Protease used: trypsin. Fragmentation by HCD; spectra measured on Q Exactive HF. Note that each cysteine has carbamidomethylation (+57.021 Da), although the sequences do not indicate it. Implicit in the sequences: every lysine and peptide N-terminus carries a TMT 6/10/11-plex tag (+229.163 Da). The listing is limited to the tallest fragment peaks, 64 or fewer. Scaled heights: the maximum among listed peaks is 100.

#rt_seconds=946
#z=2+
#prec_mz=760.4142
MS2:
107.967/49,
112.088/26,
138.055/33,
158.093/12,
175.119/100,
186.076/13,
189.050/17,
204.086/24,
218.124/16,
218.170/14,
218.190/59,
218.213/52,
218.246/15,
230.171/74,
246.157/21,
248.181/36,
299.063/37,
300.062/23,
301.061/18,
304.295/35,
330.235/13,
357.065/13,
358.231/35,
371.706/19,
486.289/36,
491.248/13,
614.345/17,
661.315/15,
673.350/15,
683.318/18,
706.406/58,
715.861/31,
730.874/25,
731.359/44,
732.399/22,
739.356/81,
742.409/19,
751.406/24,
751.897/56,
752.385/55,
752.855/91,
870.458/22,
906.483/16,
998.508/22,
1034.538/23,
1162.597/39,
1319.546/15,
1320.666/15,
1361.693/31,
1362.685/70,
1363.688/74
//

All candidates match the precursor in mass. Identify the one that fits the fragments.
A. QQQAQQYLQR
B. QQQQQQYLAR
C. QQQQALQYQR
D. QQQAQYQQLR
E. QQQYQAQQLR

Answer: B, QQQQQQYLAR.

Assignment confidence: secure
Fragment matches: 112.09 (immonium R-NH3), 158.09 (y1-NH3), 175.12 (y1), 230.17 (whole tag), 246.16 (y2), 330.24 (a1), 358.23 (b1), 486.29 (b2), 614.35 (b3), 742.41 (b4), 751.41 (p-H2O²⁺), 751.90 (p-NH3²⁺), 870.46 (b5), 906.48 (y7), 998.51 (b6), 1034.54 (y8), 1162.60 (y9)